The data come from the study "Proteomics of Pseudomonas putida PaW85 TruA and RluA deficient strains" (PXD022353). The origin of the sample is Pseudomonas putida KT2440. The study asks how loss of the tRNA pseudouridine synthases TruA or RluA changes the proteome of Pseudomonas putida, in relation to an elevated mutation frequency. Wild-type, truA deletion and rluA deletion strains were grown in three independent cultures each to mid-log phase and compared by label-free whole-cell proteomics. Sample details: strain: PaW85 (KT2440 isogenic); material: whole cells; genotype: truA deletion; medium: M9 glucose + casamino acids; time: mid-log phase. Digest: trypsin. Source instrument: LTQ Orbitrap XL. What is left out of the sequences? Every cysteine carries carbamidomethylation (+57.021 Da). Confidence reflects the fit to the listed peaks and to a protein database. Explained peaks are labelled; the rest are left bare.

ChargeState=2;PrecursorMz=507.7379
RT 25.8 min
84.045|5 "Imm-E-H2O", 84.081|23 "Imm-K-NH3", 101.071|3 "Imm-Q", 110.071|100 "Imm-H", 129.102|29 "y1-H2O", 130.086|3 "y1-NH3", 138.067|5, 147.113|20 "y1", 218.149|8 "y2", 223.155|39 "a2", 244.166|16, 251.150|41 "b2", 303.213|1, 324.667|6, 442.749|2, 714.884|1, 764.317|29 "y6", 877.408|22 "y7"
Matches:
#1 HLEECQAK [99%]
Mods: only the fixed ones | Matched intensity: 91% | Cleavages seen: 4 of 7 | Species: Pseudomonas putida